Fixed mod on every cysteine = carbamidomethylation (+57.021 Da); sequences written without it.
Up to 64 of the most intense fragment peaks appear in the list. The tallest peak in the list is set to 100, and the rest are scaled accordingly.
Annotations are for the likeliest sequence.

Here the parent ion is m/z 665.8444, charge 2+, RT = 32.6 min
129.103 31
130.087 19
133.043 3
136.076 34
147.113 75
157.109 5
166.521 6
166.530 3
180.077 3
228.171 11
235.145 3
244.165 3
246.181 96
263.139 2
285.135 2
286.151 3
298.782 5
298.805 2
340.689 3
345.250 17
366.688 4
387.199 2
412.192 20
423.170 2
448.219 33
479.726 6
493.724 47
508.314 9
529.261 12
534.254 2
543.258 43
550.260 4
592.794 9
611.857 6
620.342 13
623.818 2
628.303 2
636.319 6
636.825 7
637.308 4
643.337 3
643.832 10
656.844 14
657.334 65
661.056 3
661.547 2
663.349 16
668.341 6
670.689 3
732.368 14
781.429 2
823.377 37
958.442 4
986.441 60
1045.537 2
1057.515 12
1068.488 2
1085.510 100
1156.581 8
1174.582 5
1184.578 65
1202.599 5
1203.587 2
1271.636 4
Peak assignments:
y1 +K 147.113
y2 +V 246.181
y3 +V 345.250
y4 +Y 508.314
y5 +C 668.341
y6 +L 781.429
y8 +TY 1045.537
y9 +E 1174.582
b2 +RE 286.151
b3 +T 387.199
b4 +Y 550.260
b5 +L 663.349
b6 +C 823.377
b6 2+ 412.192
b7 +Y 986.441
b7 2+ 493.724
b8 +V 1085.510
b8 2+ 543.258
b9 +V 1184.578
b9 2+ 592.794
y1-H2O 129.103
y1-NH3 130.087
y2-H2O 228.171
y9-H2O 1156.581
b8-NH3 1068.488
b8-H2O 2+ 534.254
a7 958.442
a8 1057.515
prec-H2O 2+ 656.844
prec-NH3 2+ 657.334
internal-YV-CO 235.145
internal-YV 263.139
internal-CYV 423.170
immonium C(cam) 133.043
immonium Y 136.076
Peptide call: RETYLCYVVK
Confidence: 99%
Chemical formula: C60H95N15O17S
Monoisotopic mass: 1329.6751 Da
Precursor error: -0.6 ppm
Matched intensity: 83%
Cleavages seen: 9 of 9
Neutral mass: 1329.674 Da
Stretches of unproven order: none

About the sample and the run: The sample: run type: standard. Fragmentation = HCD. The sample consists of synthetic peptides.